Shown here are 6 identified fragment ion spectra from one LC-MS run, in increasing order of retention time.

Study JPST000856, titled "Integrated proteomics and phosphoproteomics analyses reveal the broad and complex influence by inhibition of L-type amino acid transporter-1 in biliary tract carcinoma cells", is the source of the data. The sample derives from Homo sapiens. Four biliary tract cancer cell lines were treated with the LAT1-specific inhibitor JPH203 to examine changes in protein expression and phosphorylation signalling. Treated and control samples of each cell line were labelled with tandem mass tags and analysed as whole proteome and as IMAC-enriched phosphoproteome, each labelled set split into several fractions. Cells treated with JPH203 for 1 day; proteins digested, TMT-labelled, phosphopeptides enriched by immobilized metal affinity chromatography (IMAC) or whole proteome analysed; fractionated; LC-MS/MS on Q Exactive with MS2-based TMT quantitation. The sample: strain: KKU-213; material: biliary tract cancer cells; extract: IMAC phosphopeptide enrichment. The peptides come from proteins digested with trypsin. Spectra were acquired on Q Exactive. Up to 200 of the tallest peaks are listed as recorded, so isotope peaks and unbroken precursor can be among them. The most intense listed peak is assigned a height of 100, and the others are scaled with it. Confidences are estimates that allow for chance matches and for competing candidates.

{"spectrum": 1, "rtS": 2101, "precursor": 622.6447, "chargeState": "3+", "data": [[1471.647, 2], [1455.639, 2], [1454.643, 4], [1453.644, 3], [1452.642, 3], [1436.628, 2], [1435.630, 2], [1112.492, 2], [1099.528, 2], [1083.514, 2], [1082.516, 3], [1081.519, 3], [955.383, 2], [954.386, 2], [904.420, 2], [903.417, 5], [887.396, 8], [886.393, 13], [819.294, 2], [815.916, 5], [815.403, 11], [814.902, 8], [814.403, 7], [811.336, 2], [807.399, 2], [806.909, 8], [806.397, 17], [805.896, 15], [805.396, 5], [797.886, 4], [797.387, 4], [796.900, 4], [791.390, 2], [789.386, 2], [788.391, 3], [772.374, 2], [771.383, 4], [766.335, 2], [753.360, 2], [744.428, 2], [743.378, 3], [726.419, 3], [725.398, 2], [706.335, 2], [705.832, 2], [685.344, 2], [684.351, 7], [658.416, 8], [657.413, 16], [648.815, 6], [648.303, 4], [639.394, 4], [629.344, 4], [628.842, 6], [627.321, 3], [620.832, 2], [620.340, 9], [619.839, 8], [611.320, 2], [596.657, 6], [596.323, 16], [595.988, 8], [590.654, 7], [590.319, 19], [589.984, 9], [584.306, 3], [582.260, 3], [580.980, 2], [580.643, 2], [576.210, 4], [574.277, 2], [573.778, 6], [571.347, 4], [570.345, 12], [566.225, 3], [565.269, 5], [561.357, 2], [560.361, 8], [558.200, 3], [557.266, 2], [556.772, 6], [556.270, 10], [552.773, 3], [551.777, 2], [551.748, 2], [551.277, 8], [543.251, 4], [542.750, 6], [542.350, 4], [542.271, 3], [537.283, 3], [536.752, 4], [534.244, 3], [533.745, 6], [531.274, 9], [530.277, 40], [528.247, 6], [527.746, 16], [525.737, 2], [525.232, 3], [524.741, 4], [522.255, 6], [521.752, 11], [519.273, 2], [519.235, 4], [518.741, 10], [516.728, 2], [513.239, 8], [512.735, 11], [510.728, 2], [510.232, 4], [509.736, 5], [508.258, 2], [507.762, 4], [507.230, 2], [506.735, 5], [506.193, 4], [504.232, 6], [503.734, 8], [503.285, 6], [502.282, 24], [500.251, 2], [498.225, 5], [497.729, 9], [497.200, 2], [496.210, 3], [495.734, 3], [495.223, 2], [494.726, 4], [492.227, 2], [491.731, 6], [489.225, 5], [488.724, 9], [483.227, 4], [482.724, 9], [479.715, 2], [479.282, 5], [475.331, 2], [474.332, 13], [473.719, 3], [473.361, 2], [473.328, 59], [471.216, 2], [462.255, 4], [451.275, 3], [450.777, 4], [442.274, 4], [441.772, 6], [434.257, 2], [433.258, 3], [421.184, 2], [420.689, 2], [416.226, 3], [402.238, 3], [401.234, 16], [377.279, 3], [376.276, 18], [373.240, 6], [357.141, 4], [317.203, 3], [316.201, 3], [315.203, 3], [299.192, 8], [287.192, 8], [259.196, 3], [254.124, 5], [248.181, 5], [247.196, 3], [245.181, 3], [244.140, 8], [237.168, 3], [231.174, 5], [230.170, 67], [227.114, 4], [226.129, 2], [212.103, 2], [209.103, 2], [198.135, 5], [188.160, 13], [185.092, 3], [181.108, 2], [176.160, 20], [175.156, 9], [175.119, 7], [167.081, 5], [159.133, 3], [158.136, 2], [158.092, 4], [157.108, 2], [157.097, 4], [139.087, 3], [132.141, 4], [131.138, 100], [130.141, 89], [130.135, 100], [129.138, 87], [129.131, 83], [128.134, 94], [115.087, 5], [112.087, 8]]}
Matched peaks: 112.087 [immonium R-NH3], 128.134 [reporter], 129.131 [reporter], 129.138 [reporter], 130.135 [reporter], 130.141 [reporter], 131.138 [reporter], 132.141 [reporter iso1], 230.170 [whole tag], 231.174 [whole tag iso1], 237.168 [y2++], 259.196 [a1], 287.192 [b1], 357.141 [int(PGSD)], 373.240 [a2], 376.276 [y1], 377.279 [y1 iso1], 401.234 [b2], 402.238 [b2 iso1], 441.772 [y6-H3PO4++], 442.274 [y6-H3PO4++ iso1], 473.328 [y2], 474.332 [y2 iso1], 475.331 [y2 iso2], 502.282 [a3], 503.285 [a3 iso1], 513.239 [int(PGSDR)], 530.277 [b3], 542.350 [y3-H2O], 556.270 [b9-H3PO4++], 556.772 [b9-H3PO4++ iso1], 560.361 [y3], 589.984 [prec-H3PO4+++], 590.319 [prec-H3PO4+++ iso1], 590.654 [prec-H3PO4+++ iso2], 619.839 [y10-H3PO4++], 620.340 [y10-H3PO4++ iso1], 657.413 [y4], 658.416 [y4 iso1], 684.351 [b5], 771.383 [b6], 806.397 [y5-H2O], 807.399 [y5-H2O iso1]
Likeliest peptide: [+229.1629]-GNEPGSDRS[+79.9663]PSPK[+229.1629]
Conf.: 98%
Formula: C69[13C]8H127N20[15N]2O29P | Intensity explained: 59% | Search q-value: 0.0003 | Neutral mass: 1864.912 Da

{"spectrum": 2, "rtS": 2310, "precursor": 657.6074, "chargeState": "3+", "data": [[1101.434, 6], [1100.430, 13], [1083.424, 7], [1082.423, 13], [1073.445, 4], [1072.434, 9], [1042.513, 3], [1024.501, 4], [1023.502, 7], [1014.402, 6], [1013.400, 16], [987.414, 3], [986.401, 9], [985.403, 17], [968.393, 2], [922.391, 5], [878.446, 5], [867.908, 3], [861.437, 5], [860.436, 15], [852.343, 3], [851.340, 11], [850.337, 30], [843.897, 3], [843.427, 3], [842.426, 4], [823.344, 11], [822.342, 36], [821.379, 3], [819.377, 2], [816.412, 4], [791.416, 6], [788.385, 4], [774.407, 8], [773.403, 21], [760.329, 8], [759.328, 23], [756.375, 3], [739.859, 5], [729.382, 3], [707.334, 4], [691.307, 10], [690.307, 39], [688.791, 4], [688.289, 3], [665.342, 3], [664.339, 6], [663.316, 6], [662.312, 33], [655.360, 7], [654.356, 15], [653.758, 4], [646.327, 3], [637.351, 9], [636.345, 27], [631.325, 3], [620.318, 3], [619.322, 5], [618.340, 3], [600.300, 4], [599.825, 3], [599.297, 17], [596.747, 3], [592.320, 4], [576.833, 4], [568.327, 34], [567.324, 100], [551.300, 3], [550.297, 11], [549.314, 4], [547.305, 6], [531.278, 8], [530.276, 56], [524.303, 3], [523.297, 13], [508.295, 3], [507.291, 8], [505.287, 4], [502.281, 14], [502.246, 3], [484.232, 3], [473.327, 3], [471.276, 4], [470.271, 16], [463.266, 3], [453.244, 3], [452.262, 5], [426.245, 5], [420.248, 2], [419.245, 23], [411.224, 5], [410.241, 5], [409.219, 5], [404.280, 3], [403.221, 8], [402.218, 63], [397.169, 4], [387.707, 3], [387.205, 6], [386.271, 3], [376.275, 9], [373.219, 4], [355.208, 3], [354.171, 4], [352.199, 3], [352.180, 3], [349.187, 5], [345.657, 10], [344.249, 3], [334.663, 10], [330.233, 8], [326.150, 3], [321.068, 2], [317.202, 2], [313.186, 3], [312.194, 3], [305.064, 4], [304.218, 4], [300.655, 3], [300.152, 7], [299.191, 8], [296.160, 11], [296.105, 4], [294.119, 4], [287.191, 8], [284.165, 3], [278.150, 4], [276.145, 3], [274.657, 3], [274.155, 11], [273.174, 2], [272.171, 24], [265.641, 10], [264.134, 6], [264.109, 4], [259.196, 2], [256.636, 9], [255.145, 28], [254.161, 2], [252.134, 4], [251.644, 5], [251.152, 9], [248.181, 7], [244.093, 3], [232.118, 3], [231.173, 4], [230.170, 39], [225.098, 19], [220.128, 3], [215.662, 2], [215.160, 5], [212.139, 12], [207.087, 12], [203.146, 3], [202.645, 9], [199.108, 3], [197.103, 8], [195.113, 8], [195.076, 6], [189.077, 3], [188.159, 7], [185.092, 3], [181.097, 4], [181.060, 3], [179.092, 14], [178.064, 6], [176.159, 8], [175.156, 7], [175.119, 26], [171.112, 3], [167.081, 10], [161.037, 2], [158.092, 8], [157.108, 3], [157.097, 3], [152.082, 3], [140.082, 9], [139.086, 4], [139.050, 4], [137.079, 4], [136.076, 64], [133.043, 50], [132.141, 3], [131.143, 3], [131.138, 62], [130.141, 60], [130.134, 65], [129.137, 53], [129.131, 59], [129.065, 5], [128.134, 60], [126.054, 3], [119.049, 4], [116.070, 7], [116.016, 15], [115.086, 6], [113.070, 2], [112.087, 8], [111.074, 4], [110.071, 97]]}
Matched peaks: 110.071 [immonium H], 111.074 [immonium H iso1], 112.087 [immonium R-NH3], 128.134 [reporter], 129.131 [reporter], 129.137 [reporter], 130.134 [reporter], 130.141 [reporter], 131.138 [reporter], 131.143 [reporter], 132.141 [reporter iso1], 133.043 [immonium C(cam)], 136.076 [immonium Y], 137.079 [immonium Y iso1], 157.108 [y1-H2O], 158.092 [y1-NH3], 171.112 [int(PT-CO)], 175.119 [y1], 181.097 [int(PT-H2O)], 195.113 [int(PP)], 197.103 [int(SH-CO)], 199.108 [int(PT)], 207.087 [int(SH-H2O)], 225.098 [int(SH)], 230.170 [whole tag], 231.173 [whole tag iso1], 244.093 [int(DQ)], 254.161 [y2-H2O], 255.145 [y2-NH3], 259.196 [a1], 272.171 [y2], 273.174 [y2 iso1], 278.150 [int(PPT-H2O)], 284.165 [y5++], 287.191 [b1], 296.160 [int(PPT)], 305.064 [int(HS[+79.9663])], 321.068 [int(C[+57.0215]C[+57.0215])], 355.208 [y3-H2O], 373.219 [y3], 387.205 [y7-H3PO4++], 387.707 [y7-H3PO4++ iso1], 402.218 [b2], 403.221 [b2 iso1], 452.262 [y4-H2O], 453.244 [y4-NH3], 470.271 [y4], 471.276 [y4 iso1], 502.281 [a3], 530.276 [b3], 531.278 [b3 iso1], 549.314 [y5-H2O], 550.297 [y5-NH3], 551.300 [y5-NH3 iso1], 567.324 [y5], 568.327 [y5 iso1], 636.345 [y6-H3PO4], 637.351 [y6-H3PO4 iso1], 653.758 [b9-H3PO4++], 662.312 [a4], 663.316 [a4 iso1], 690.307 [b4], 691.307 [b4 iso1], 773.403 [y7-H3PO4], 774.407 [y7-H3PO4 iso1], 822.342 [a5], 823.344 [a5 iso1], 850.337 [b5], 851.340 [b5 iso1], 852.343 [b5 iso2], 860.436 [y8-H3PO4], 861.437 [y8-H3PO4 iso1], 985.403 [a6], 986.401 [a6 iso1], 1013.400 [b6], 1014.402 [b6 iso1], 1023.502 [y9-H3PO4], 1024.501 [y9-H3PO4 iso1], 1072.434 [a7], 1073.445 [a7 iso1], 1082.423 [b7-H2O], 1083.424 [b7-H2O iso1], 1100.430 [b7], 1101.434 [b7 iso1]
Likeliest peptide: [+229.1629]-GDQC[+57.0215]C[+57.0215]YSHS[+79.9663]PPTPR
Conf.: 90%
Alternative assignments: [+229.1629]-GDQC[+57.0215]C[+57.0215]YS[+79.9663]HSPPTPR 5%
Formula: C75[13C]4H121N23[15N]O29PS2 | Intensity explained: 71% | Neutral mass: 1969.800 Da

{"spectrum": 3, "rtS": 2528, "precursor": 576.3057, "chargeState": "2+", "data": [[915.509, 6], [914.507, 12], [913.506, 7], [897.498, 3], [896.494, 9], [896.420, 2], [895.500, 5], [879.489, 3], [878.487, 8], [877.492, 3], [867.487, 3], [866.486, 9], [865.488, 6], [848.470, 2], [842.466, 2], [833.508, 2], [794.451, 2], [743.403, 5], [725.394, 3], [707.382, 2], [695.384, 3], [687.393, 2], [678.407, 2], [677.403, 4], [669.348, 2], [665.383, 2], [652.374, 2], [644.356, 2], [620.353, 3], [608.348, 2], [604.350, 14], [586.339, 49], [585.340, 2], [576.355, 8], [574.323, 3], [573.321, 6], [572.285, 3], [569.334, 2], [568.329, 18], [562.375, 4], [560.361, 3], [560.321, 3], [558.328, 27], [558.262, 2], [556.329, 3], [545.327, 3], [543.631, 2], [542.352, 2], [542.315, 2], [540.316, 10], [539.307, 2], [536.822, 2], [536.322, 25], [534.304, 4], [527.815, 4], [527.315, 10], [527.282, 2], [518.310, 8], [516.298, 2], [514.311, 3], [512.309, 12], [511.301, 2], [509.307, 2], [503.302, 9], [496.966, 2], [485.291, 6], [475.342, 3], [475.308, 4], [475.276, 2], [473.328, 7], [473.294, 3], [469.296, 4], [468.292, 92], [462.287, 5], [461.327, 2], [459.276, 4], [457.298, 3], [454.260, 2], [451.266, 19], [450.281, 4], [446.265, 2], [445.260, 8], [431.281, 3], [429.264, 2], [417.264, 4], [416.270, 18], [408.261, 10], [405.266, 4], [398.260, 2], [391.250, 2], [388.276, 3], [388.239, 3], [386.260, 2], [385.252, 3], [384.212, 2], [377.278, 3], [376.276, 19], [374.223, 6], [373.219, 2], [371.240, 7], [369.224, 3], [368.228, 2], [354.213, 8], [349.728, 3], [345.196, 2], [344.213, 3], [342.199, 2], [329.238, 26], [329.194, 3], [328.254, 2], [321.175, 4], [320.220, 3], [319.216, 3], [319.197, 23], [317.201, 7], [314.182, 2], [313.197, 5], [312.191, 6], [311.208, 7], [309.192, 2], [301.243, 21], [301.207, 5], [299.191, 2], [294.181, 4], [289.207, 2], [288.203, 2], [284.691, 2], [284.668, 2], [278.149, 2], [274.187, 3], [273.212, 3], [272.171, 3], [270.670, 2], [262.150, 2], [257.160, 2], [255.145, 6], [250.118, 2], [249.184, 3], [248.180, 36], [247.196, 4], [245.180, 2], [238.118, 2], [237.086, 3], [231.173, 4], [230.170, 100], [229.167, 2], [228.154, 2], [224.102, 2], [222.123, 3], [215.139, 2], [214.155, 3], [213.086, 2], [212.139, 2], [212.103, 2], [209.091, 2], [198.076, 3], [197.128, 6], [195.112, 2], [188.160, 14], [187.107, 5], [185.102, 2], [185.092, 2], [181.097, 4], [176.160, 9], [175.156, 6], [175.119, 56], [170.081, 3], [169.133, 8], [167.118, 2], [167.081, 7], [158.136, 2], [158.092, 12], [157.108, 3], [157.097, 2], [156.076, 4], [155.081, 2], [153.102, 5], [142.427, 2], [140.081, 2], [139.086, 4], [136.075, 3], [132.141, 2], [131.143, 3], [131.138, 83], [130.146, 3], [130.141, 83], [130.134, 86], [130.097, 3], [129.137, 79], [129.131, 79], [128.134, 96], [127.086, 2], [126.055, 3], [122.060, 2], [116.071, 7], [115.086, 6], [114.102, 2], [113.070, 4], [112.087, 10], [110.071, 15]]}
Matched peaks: 112.087 [immonium R-NH3], 128.134 [reporter], 129.131 [reporter], 129.137 [reporter], 130.134 [reporter], 130.141 [reporter], 130.146 [reporter], 131.138 [reporter], 131.143 [reporter], 132.141 [reporter iso1], 157.108 [y1-H2O], 158.092 [y1-NH3], 175.119 [y1], 230.170 [whole tag], 231.173 [whole tag iso1], 257.160 [y2-NH3], 274.187 [y2], 294.181 [int(PPV)], 301.243 [a1], 329.238 [b1], 354.213 [y3-NH3], 371.240 [y3], 388.276 [a2], 398.260 [b2-H2O], 416.270 [b2], 450.281 [y4-H2O], 451.266 [y4-NH3], 468.292 [y4], 469.296 [y4 iso1], 475.308 [a3], 485.291 [b3-H2O], 503.302 [b3], 527.315 [prec-H3PO4++], 527.815 [prec-H3PO4++ iso1], 586.339 [b4-H3PO4], 725.394 [y7-H3PO4]
Likeliest peptide: [+229.1629]-VSST[+79.9663]PPVR
Conf.: 95%
Formula: C44[13C]4H84N12[15N]O17P | Intensity explained: 58% | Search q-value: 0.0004 | Neutral mass: 1150.597 Da

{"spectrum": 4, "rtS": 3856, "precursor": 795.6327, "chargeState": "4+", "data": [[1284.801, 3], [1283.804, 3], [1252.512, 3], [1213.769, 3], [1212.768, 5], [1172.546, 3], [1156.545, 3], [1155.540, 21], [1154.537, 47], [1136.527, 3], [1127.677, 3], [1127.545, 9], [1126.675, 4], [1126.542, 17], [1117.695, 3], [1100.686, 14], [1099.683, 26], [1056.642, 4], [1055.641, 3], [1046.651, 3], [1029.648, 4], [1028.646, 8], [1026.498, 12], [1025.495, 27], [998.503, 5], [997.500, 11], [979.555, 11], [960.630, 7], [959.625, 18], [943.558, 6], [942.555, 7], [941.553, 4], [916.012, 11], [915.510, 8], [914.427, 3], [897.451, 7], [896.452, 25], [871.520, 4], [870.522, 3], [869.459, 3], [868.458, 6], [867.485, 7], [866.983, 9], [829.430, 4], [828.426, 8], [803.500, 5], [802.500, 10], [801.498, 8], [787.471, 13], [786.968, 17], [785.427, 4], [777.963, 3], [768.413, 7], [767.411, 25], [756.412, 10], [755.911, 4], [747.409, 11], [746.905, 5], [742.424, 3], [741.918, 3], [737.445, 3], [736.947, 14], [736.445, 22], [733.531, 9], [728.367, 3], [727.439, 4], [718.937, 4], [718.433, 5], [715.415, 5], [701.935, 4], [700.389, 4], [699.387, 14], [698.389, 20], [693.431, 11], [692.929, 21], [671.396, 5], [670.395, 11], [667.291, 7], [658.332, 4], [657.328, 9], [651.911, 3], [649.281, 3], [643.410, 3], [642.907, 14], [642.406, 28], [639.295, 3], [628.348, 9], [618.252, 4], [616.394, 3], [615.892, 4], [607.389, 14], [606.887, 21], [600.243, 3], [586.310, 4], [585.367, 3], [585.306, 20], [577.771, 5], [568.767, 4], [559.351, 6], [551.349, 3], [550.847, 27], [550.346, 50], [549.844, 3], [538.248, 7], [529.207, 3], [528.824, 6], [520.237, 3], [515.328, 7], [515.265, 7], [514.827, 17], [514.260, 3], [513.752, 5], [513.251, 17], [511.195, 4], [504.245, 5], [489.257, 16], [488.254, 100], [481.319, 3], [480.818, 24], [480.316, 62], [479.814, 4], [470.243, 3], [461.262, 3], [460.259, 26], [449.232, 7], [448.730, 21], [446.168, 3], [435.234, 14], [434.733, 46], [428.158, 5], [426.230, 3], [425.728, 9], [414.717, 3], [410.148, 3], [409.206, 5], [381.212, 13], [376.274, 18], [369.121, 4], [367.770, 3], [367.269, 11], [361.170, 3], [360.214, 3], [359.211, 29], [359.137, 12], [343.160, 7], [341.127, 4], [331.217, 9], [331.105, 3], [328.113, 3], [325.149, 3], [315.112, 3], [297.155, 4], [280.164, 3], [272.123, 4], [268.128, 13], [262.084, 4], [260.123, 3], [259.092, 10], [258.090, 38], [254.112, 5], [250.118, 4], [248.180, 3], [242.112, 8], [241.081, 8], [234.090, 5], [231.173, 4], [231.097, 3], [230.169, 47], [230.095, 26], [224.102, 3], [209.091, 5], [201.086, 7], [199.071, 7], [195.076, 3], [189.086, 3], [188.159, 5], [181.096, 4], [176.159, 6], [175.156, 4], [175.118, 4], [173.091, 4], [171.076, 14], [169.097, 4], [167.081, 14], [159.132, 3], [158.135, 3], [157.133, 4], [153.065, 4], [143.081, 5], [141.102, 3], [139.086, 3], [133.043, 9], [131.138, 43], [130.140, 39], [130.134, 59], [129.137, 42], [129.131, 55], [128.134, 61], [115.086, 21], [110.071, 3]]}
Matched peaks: 128.134 [reporter], 129.131 [reporter], 129.137 [reporter], 130.134 [reporter], 130.140 [reporter], 131.138 [reporter], 133.043 [immonium C(cam)], 171.076 [int(TS-H2O)], 173.091 [int(TA)], 189.086 [int(TS)], 230.095 [int(PC[+57.0215]-CO)], 230.169 [whole tag], 231.097 [int(EE-CO)], 231.173 [whole tag iso1], 234.090 [int(C[+57.0215]T-CO)], 241.081 [int(EE-H2O)], 242.112 [int(STA-H2O)], 258.090 [int(PC[+57.0215])], 259.092 [int(EE)], 260.123 [int(STA)], 262.084 [int(C[+57.0215]T)], 331.217 [a1], 341.127 [int(PC[+57.0215]T-H2O)], 359.137 [int(PC[+57.0215]T)], 359.211 [b1], 360.214 [b1 iso1], 361.170 [int(TSTA)], 367.269 [y2++], 367.770 [y2++ iso1], 376.274 [y1], 446.168 [int(PC[+57.0215]TS)], 460.259 [a2], 461.262 [a2 iso1], 470.243 [b2-H2O], 480.316 [y4++], 480.818 [y4++ iso1], 481.319 [y4++ iso2], 488.254 [b2], 489.257 [b2 iso1], 514.827 [y5-H3PO4++], 515.328 [y5-H3PO4++ iso1], 550.346 [y6-H3PO4++], 550.847 [y6-H3PO4++ iso1], 551.349 [y6-H3PO4++ iso2], 585.306 [b3], 586.310 [b3 iso1], 606.887 [y7-H3PO4++], 607.389 [y7-H3PO4++ iso1], 618.252 [int(PC[+57.0215]TSTA)], 642.406 [y8-H3PO4++], 642.907 [y8-H3PO4++ iso1], 643.410 [y8-H3PO4++ iso2], 670.395 [a4], 671.396 [a4 iso1], 692.929 [y9-H3PO4++], 693.431 [y9-H3PO4++ iso1], 698.389 [b4], 699.387 [b4 iso1], 700.389 [b4 iso2], 733.531 [y2], 736.445 [y10-H3PO4++], 736.947 [y10-H3PO4++ iso1], 737.445 [y10-H3PO4++ iso2], 741.918 [y9++], 742.424 [y9++ iso1], 767.411 [b5-H3PO4], 768.413 [b5-H3PO4 iso1], 785.427 [y10++], 786.968 [y11-H3PO4++], 787.471 [y11-H3PO4++ iso1], 866.983 [y12-H3PO4++], 867.485 [y12-H3PO4++ iso1], 896.452 [b6-H3PO4], 897.451 [b6-H3PO4 iso1], 915.510 [y13-H3PO4++], 916.012 [y13-H3PO4++ iso1], 959.625 [y4], 960.630 [y4 iso1], 1025.495 [b7-H3PO4], 1026.498 [b7-H3PO4 iso1], 1028.646 [y5-H3PO4], 1029.648 [y5-H3PO4 iso1], 1099.683 [y6-H3PO4], 1100.686 [y6-H3PO4 iso1], 1154.537 [b8-H3PO4], 1155.540 [b8-H3PO4 iso1], 1156.545 [b8-H3PO4 iso2], 1212.768 [y7-H3PO4], 1213.769 [y7-H3PO4 iso1], 1252.512 [b8], 1283.804 [y8-H3PO4], 1284.801 [y8-H3PO4 iso1]
Likeliest peptide: [+229.1629]-EEPLS[+79.9663]EEEPC[+57.0215]TSTAIAS[+79.9663]PEK[+229.1629]K[+229.1629]
Conf.: 99%
Formula: C121[13C]12H220N27[15N]3O52P2S | Intensity explained: 70% | Neutral mass: 3178.502 Da

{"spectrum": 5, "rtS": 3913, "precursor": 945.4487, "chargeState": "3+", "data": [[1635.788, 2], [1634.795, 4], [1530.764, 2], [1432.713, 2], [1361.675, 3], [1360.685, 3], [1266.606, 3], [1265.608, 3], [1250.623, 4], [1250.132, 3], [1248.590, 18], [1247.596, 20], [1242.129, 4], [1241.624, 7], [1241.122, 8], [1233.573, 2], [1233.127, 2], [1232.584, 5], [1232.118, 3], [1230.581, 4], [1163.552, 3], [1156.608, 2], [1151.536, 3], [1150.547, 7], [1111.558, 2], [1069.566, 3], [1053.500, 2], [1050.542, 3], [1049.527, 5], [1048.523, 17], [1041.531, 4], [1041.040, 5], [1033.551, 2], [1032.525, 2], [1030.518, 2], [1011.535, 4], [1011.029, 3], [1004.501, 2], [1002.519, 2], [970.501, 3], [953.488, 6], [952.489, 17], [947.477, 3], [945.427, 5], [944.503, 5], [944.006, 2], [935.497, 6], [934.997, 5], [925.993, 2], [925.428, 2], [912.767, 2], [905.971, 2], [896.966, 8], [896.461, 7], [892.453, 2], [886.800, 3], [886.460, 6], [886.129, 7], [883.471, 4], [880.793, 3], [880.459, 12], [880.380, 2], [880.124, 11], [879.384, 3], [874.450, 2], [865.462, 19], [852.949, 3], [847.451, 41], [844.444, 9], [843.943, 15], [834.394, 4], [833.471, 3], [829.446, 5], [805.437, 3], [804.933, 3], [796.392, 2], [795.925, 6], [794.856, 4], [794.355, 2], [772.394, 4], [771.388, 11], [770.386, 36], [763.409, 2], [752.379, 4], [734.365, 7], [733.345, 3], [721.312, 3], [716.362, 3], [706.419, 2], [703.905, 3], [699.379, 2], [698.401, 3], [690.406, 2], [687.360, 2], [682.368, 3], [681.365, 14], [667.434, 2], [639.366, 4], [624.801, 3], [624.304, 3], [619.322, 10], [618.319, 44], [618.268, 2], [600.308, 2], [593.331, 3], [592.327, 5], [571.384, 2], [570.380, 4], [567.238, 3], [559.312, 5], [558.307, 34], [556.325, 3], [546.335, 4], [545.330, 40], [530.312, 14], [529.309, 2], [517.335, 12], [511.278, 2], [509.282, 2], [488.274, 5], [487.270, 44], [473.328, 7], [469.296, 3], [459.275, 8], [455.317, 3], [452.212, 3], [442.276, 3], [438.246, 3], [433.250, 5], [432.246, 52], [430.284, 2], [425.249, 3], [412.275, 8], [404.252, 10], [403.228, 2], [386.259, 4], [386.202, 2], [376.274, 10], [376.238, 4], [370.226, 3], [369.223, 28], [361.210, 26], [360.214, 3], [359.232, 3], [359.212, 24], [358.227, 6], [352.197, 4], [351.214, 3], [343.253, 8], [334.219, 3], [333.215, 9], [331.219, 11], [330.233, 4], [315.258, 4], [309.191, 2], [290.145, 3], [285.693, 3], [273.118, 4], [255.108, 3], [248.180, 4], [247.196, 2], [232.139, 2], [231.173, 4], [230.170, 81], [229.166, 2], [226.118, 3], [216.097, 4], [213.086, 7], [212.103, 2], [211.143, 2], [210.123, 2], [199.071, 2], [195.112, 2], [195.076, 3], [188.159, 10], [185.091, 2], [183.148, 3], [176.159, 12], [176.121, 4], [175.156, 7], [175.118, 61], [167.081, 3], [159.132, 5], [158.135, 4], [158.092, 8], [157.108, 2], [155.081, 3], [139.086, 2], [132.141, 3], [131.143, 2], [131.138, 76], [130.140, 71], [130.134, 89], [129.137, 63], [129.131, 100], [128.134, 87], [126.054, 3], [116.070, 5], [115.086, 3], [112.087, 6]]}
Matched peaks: 112.087 [immonium R-NH3], 128.134 [reporter], 129.131 [reporter], 129.137 [reporter], 130.134 [reporter], 130.140 [reporter], 131.138 [reporter], 131.143 [reporter], 132.141 [reporter iso1], 157.108 [y1-H2O], 158.092 [y1-NH3], 175.118 [y1], 176.121 [y1 iso1], 230.170 [whole tag], 231.173 [whole tag iso1], 273.118 [y2-NH3], 290.145 [y2], 331.219 [a1], 359.212 [b1], 360.214 [b1 iso1], 386.202 [y3-NH3], 403.228 [y3], 459.275 [a2], 487.270 [b2], 488.274 [b2 iso1], 530.312 [a3], 558.307 [b3], 559.312 [b3 iso1], 600.308 [y5-H2O], 618.319 [y5], 619.322 [y5 iso1], 703.905 [b9-H3PO4++], 733.345 [y6], 752.379 [b5-H2O], 770.386 [b5], 771.388 [b5 iso1], 772.394 [b5 iso2], 834.394 [y7], 843.943 [y13-H3PO4++], 844.444 [y13-H3PO4++ iso1], 865.462 [b6-H2O], 883.471 [b6], 947.477 [y8], 952.489 [b7-H3PO4], 953.488 [b7-H3PO4 iso1], 1030.518 [y9-H2O], 1048.523 [y9], 1049.527 [y9 iso1], 1163.552 [y10]
Likeliest peptide: [+229.1629]-EQAPDIS[+79.9663]PK[+229.1629]S[+79.9663]DTLTDSQIDR
Conf.: 99%
Formula: C107[13C]8H192N28[15N]2O48P2 | Intensity explained: 57% | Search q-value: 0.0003 | Neutral mass: 2833.324 Da

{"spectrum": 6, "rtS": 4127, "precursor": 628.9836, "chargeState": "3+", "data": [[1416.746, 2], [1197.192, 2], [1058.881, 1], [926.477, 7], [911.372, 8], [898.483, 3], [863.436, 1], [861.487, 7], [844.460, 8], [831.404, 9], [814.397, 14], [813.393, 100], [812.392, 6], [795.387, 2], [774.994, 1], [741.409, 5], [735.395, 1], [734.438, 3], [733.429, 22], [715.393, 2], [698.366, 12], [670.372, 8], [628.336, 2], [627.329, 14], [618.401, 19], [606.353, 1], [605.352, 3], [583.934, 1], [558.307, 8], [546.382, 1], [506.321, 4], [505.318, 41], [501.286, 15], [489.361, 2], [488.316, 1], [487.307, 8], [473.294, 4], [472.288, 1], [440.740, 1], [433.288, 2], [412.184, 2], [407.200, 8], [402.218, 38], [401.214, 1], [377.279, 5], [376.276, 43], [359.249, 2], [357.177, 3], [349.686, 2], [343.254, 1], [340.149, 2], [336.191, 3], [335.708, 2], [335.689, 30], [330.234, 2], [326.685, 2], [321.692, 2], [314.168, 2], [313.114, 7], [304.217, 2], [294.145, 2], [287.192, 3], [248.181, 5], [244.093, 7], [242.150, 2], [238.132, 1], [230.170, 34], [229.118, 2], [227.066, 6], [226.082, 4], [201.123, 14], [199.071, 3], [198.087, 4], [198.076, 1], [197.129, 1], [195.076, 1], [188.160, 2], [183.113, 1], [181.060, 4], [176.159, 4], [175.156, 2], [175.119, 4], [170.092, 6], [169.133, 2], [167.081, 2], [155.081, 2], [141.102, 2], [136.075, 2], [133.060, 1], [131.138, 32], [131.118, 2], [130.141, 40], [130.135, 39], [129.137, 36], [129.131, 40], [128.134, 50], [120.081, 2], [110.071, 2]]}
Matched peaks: 128.134 [reporter], 129.131 [reporter], 129.137 [reporter], 130.135 [reporter], 130.141 [reporter], 131.138 [reporter], 201.123 [int(DI-CO)], 229.118 [int(DI)], 230.170 [whole tag], 242.150 [int(IQ)], 244.093 [int(QD)], 287.192 [b1], 357.177 [int(DIQ)], 359.249 [y1-NH3], 376.276 [y1], 377.279 [y1 iso1], 402.218 [b2], 473.294 [a3], 487.307 [y2-H2O], 501.286 [b3], 505.318 [y2], 506.321 [y2 iso1], 558.307 [b4], 618.401 [y3], 627.329 [b5-H3PO4], 628.336 [b5-H3PO4 iso1], 698.366 [b6-H3PO4], 733.429 [y4], 734.438 [y4 iso1], 813.393 [b7-H3PO4], 814.397 [b7-H3PO4 iso1], 844.460 [y5-NH3], 861.487 [y5], 911.372 [b7], 926.477 [b8-H3PO4]
Likeliest peptide: [+229.1629]-GDVGS[+79.9663]ADIQDLEK[+229.1629]
Conf.: 99%
Formula: C71[13C]8H132N17[15N]2O31P | Intensity explained: 78% | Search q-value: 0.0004 | Neutral mass: 1883.929 Da